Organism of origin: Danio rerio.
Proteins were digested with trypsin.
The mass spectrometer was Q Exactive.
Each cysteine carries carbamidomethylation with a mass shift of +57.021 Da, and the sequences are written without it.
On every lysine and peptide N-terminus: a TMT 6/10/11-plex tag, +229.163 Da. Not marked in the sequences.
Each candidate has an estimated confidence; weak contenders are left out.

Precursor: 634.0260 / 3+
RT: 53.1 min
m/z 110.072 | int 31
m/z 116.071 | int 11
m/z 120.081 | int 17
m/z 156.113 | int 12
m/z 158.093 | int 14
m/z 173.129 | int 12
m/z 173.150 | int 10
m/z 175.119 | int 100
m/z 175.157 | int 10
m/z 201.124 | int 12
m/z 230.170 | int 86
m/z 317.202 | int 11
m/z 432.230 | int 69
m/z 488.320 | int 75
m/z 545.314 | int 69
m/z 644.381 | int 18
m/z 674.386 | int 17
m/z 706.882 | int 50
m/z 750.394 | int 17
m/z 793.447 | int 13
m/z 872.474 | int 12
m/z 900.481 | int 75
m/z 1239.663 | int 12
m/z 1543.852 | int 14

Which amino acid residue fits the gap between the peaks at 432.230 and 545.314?
A residue mass of 113.084, that of leucine or isoleucine (L/I), matches the observed gap of 113.084.

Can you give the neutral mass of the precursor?
The calculation (m/z − 1.00728) × 3 returns 1899.056 Da.

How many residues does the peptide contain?
It contains 15 residues.

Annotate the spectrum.
175.119 = y1 +R, 488.320 = y4 +SLL, 674.386 = y6 +AD, 900.481 = y8 +PE, 317.202 = b1 +S, 432.230 = b2 +D, 545.314 = b3 +L, 644.381 = b4 +V, 706.882 = b11++, 750.394 = b12++ +S, 158.093 = y1-NH3, 1239.663 = y11-NH3, 173.129 = internal SL-CO, 201.124 = internal SL, 230.170 = whole tag

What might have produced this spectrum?
* SDLVSLRPEADSLLR, very strong, 99%

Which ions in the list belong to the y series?
y1, y4, y6 and y8.

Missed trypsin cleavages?
Zero missed sites.

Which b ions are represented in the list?
b1, b2, b3, b4, b11 and b12.